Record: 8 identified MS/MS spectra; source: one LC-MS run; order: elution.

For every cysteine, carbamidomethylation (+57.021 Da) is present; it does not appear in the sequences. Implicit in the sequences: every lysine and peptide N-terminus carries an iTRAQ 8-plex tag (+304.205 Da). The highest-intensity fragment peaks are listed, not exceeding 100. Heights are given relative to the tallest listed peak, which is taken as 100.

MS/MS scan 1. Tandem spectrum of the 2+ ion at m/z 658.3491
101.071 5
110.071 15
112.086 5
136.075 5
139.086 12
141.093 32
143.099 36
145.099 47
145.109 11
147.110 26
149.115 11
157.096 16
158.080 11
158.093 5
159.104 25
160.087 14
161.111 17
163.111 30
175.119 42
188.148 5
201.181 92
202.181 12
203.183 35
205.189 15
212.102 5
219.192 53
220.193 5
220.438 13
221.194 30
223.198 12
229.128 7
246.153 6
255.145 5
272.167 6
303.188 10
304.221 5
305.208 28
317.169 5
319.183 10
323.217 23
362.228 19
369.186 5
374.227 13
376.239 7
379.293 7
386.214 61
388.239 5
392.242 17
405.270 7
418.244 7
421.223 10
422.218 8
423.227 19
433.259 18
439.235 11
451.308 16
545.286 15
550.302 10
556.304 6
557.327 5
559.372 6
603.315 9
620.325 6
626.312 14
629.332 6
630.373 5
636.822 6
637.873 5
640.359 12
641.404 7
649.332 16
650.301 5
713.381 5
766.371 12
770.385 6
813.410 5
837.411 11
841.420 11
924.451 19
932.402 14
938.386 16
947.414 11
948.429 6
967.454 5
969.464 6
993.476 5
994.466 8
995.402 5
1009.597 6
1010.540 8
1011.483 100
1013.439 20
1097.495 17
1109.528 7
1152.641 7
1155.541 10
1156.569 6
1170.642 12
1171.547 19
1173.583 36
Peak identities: y1 = 175.119 | y2 = 246.153 | y6 = 603.315 | y7 = 766.371 | y8 = 837.411 | y9 = 924.451 | b1 = 392.242 | b3 = 550.302 | b4 = 713.381 | b5 = 770.385 | b6 = 841.420 | b7 = 969.464 | y1-NH3 = 158.093 | y2-NH3 = 229.128 | prec-H2O^2 = 649.332 | imm. Q = 101.071 | imm. R-NH3 = 112.086 | imm. Y = 136.075 | intact tag = 305.208
Peptide candidates:
#1 SSAYGAQTAR (0.90)

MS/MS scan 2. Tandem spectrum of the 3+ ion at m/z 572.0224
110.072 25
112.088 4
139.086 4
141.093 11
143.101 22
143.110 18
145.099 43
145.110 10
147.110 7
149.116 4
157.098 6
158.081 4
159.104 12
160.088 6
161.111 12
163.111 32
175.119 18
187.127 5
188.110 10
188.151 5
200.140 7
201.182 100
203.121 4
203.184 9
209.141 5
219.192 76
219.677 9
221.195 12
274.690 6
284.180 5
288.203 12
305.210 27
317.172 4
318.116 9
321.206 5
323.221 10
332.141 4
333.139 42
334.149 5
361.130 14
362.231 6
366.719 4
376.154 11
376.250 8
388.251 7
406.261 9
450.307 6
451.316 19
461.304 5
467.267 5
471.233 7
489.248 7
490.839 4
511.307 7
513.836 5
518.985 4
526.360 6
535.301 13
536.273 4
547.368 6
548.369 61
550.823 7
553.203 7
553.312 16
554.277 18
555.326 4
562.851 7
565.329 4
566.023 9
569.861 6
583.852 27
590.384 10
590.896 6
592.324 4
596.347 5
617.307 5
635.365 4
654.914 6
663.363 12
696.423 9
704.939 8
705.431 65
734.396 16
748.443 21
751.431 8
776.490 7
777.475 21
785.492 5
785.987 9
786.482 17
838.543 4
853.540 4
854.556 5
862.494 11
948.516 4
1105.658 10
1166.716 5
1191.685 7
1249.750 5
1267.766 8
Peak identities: y1 = 451.316 | y2 = 548.369 | y2^2 = 274.690 | y3^2 = 490.839 | y4^2 = 526.360 | y6^2 = 590.384 | y7^2 = 654.914 | b1 = 406.261 | b2 = 535.301 | b3 = 592.324 | b4 = 663.363 | b5 = 734.396 | b6 = 1166.716 | b6^2 = 583.852 | a4 = 635.365 | prec-H2O^3 = 566.023 | intact tag = 305.210
Peptide candidates:
#1 TEGAAKPK (0.99)

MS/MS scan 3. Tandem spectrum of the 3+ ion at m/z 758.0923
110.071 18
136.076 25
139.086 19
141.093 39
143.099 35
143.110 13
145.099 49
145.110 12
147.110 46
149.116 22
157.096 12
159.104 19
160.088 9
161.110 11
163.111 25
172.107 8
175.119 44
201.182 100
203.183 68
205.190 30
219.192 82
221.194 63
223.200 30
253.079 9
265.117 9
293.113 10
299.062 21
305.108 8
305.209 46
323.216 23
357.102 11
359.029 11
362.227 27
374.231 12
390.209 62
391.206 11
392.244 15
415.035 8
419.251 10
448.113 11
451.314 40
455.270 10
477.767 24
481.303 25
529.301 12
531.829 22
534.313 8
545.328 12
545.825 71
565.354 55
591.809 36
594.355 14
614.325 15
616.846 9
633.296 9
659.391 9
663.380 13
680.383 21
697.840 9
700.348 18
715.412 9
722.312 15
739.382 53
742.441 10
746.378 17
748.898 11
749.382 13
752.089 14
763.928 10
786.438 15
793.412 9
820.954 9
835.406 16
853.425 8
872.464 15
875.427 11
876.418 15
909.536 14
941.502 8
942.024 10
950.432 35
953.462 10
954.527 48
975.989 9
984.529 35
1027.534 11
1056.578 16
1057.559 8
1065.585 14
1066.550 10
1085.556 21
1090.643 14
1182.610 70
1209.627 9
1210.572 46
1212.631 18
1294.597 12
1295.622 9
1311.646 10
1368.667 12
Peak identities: y1 = 175.119 | y4 = 390.209 | y6 = 633.296 | y7 = 746.378 | y8 = 875.427 | y10 = 1085.556 | y11 = 1182.610 | y11^2 = 591.809 | y12 = 1311.646 | b1 = 392.244 | b2 = 529.301 | b3^2 = 481.303 | b4 = 1090.643 | b4^2 = 545.825 | b5^2 = 594.355 | b11^2 = 942.024 | prec-H2O^3 = 752.089 | imm. H = 110.071
Peptide candidates:
#1 SHKEPPLELQDSGAR (0.99)

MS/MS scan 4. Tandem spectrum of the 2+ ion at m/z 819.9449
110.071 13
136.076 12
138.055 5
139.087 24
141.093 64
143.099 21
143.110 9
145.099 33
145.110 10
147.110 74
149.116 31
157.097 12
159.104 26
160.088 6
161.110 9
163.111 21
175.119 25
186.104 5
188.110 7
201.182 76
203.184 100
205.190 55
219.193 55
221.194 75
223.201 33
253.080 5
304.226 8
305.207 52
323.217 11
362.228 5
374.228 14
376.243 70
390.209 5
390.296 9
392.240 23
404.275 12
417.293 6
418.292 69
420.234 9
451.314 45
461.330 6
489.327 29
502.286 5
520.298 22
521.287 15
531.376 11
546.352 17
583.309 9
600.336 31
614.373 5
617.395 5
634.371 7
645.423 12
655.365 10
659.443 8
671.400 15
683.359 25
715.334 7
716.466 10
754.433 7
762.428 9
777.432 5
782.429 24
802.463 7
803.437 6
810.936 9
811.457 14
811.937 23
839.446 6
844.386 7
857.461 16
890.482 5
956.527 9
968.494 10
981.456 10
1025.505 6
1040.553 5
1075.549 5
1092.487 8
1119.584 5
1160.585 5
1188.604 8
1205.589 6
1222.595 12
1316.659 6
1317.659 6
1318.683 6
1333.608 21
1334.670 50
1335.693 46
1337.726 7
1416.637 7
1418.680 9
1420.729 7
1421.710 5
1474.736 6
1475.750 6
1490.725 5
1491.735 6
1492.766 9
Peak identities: y1 = 451.314 | y2 = 614.373 | y3 = 671.400 | y5 = 857.461 | y6 = 956.527 | y7 = 1119.584 | b1 = 392.240 | b2 = 520.298 | b3 = 683.359 | b4 = 782.429 | b5 = 839.446 | b6 = 968.494 | b7 = 1025.505 | y5-H2O^2 = 420.234 | b2-H2O = 502.286 | a3 = 655.365 | a4 = 754.433 | a5 = 811.457 | prec-H2O^2 = 810.936 | imm. Y = 136.076 | intact tag = 305.207
Peptide candidates:
#1 SQYVGEGYK (0.90)

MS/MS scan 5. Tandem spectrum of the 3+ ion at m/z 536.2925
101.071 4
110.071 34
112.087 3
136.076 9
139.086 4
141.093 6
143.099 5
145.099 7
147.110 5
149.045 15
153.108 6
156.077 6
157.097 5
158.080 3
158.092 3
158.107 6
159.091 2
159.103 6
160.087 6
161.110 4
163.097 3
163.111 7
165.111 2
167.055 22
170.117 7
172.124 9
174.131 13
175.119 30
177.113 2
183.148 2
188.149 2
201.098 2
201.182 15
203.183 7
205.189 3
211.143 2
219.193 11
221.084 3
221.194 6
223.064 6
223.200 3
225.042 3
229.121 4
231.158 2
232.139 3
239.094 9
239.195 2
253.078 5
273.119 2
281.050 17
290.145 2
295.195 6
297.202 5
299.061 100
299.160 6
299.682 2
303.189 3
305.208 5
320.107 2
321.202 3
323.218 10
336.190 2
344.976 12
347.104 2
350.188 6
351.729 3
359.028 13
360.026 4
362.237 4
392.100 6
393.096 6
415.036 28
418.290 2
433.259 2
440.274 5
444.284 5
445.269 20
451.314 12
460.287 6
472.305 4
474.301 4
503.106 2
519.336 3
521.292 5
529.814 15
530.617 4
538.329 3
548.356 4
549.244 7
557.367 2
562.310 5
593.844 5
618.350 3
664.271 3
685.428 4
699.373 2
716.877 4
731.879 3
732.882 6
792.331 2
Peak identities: y1 = 175.119 | y2 = 290.145 | y4 = 549.244 | y5 = 664.271 | y6 = 792.331 | b1^2 = 231.158 | b3^2 = 351.729 | b5^2 = 472.305 | b6^2 = 529.814 | b7^2 = 593.844 | b9^2 = 716.877 | y1-NH3 = 158.092 | y2-NH3 = 273.119 | b2-NH3 = 557.367 | b3-NH3 = 685.428 | prec-NH3^3 = 530.617 | imm. Q = 101.071 | imm. R-NH3 = 112.087
Peptide candidates:
#1 RLQLQDQMDR (0.90)

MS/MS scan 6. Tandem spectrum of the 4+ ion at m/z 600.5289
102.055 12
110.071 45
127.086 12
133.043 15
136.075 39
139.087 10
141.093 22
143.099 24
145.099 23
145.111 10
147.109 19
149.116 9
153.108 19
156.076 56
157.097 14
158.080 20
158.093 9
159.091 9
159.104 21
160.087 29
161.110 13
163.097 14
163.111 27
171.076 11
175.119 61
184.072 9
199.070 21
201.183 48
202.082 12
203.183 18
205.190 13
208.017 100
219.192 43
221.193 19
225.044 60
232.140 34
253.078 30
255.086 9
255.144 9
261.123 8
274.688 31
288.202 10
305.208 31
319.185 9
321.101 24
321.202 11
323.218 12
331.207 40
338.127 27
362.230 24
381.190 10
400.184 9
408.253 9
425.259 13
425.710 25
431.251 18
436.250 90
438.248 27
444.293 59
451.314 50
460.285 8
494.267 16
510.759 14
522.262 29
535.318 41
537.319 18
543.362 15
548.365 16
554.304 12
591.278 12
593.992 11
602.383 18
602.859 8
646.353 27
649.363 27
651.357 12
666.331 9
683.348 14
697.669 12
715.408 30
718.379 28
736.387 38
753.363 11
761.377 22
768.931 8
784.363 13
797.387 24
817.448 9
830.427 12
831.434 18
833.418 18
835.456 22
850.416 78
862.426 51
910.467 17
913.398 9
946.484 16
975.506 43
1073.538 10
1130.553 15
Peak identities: y1 = 175.119 | y2 = 288.202 | y3 = 425.259 | y4 = 554.304 | y5 = 683.348 | y6 = 797.387 | y7 = 910.467 | y8 = 1073.538 | y9 = 1130.553 | b1 = 362.230 | b2 = 522.262 | b4 = 784.363 | b5 = 913.398 | y1-NH3 = 158.093 | a2 = 494.267 | imm. E = 102.055 | imm. H = 110.071 | imm. C(cam) = 133.043 | imm. Y = 136.075
Peptide candidates:
#1 GCFDENNQGYINEEHLR (0.99)

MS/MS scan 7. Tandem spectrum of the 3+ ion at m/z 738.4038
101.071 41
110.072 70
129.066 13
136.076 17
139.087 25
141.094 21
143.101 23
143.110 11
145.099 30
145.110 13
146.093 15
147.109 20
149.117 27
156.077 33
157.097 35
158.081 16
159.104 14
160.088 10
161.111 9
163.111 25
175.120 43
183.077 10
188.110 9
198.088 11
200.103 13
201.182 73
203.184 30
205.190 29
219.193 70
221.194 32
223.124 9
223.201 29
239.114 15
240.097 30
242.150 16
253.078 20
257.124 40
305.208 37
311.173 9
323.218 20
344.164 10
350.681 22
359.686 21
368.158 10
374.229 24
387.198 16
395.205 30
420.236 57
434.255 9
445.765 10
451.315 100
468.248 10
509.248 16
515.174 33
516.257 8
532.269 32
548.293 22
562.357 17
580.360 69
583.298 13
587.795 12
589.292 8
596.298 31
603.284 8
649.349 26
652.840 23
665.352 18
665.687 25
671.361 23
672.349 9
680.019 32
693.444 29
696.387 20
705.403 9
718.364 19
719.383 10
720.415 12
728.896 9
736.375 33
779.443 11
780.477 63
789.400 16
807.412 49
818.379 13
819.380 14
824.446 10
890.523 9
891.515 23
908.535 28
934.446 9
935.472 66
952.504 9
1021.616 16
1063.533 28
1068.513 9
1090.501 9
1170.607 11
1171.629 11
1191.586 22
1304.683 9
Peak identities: y1 = 451.315 | y2 = 580.360 | y3 = 693.444 | y4 = 780.477 | y5 = 908.535 | y6 = 1021.616 | b1 = 420.236 | b2 = 548.293 | b3 = 649.349 | b4 = 736.375 | b5 = 807.412 | b6 = 935.472 | b7 = 1063.533 | b8 = 1191.586 | b9 = 1304.683 | y2-H2O = 562.357 | y5-H2O = 890.523 | y5-NH3 = 891.515 | y5-H2O^2 = 445.765 | y12-NH3^2 = 824.446 | b4-H2O = 718.364 | b5-H2O = 789.400 | imm. Q = 101.071
Peptide candidates:
#1 DQTSAQQQLQSLEK with an M+1 precursor (0.99)

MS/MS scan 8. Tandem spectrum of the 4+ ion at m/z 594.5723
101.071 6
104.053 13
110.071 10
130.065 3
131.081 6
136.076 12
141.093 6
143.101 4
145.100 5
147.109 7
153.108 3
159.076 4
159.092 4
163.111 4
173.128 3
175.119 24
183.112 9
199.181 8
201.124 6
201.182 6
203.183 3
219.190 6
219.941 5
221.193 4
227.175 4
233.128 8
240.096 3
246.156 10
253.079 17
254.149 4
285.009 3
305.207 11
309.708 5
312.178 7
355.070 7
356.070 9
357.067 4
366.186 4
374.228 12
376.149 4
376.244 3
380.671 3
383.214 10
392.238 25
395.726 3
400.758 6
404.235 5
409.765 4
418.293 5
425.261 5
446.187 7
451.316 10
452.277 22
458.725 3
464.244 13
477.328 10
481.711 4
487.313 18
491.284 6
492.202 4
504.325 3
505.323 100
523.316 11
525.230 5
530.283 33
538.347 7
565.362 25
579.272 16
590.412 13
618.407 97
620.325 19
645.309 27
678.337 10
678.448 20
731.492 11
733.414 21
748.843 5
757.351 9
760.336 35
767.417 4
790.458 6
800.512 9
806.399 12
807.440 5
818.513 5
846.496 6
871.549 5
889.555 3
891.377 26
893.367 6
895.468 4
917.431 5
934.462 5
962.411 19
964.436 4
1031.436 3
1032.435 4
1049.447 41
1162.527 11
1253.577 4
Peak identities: y1 = 175.119 | y2 = 312.178 | y3 = 425.261 | y4 = 538.347 | y6 = 767.417 | y7 = 895.468 | y10 = 1253.577 | y12^2 = 757.351 | b1 = 452.277 | b2 = 565.362 | b3 = 678.448 | y12-NH3^2 = 748.843 | imm. Q = 101.071 | imm. H = 110.071 | imm. Y = 136.076
Peptide candidates:
#1 FIILAPYDNEQNDLLHR (0.90)

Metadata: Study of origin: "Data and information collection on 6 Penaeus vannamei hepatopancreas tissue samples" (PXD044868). Sample from Penaeus vannamei. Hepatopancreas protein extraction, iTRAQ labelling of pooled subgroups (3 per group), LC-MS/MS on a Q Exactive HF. Sample details: material: hepatopancreas; treatment: white spot syndrome virus infection; time: 12 h post infection. enzyme=trypsin. Data acquired on Q Exactive HF.